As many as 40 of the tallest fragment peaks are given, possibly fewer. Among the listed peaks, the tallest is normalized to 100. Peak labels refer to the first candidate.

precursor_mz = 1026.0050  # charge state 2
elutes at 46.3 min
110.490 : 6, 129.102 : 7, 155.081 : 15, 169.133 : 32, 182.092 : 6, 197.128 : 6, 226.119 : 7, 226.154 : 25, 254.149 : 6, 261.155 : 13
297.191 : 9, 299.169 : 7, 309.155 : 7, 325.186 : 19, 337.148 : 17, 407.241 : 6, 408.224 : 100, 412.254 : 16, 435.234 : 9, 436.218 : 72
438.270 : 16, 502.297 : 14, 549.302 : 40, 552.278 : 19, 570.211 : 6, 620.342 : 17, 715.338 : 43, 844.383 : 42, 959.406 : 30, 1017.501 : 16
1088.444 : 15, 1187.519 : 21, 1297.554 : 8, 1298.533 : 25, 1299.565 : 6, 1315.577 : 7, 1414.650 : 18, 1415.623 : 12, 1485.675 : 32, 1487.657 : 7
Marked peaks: 129.102 -> y1-H2O; 155.081 -> internal-GP; 169.133 -> internal-PV-CO; 182.092 -> b2-H2O; 197.128 -> internal-PV; 226.119 -> internal-AGP; 254.149 -> internal-GPV; 261.155 -> y2; 299.169 -> internal-AVQ; 325.186 -> internal-AGPV; 337.148 -> b4-NH3; 408.224 -> y3; 412.254 -> internal-IAVQ; 435.234 -> b5-H2O; 436.218 -> b5-NH3; 549.302 -> b6-NH3; 552.278 -> y5; 620.342 -> b7-NH3; 715.338 -> y6; 844.383 -> y7; 959.406 -> y8; 1017.501 -> p-NH3^2+; 1088.444 -> y9; 1187.519 -> y10; 1297.554 -> y11-H2O; 1315.577 -> y11; 1414.650 -> y12; 1485.675 -> y13
Candidates: {"QAGPVIAVQVEN(+0.98)EYGSFNK": "99%"}
Share of listed intensity explained: 82%
Backbone bonds with an ion: 11 of 18
Protein: Beta-galactosidase-1-like protein 3 (GLB1L3, Q8NCI6)
Organism: Homo sapiens
Measured neutral mass: 2049.995 Da

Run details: The sample comes from Homo sapiens. The protein sample was treated with trypsin for digestion. Fragmentation: HCD.